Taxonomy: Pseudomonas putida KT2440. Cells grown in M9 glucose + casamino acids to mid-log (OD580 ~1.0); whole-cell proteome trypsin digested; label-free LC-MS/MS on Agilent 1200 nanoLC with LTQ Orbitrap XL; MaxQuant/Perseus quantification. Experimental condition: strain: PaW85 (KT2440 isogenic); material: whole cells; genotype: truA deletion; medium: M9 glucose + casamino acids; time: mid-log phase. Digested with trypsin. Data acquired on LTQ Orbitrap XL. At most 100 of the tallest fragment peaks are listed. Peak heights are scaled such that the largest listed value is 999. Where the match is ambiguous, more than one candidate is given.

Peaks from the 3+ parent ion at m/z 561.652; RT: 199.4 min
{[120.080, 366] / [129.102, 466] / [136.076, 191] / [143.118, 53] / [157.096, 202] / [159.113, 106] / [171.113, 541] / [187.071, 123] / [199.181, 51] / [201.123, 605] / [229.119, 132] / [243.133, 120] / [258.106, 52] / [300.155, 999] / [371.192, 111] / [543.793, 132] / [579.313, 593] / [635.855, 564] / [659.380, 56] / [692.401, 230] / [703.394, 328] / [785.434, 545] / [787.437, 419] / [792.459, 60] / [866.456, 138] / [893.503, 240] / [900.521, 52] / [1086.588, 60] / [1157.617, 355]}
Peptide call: LGELIADAIQEVQRK (prob. 99%)
Mods: none; Elemental formula: C73H127N21O24; Monoisotopic mass: 1681.9363 Da; Intensity explained: 79%; Cleavages seen: 9 of 14; Organism: Pseudomonas putida; Precursor neutral mass: 1681.934 Da; Order not fixed by the main ion series: D7-A8, E11-K15
Peak annotations: y5+ at 659.380, y6+ +Q at 787.437, y7+ +I at 900.521, y9+ +DA at 1086.588, y9++ at 543.793, y10+ +A at 1157.617, y10++ at 579.313, y11++ +I at 635.855, y12++ +L at 692.401, y14++ +GE at 785.434, b2+ +LG at 171.113, b3+ +E at 300.155, y1-H2O+ at 129.102, a2+ at 143.118, internal-GE at 187.071, internal-EV-CO at 201.123, internal-EV at 229.119, internal-EL at 243.133, internal-QE at 258.106, internal-IQE at 371.192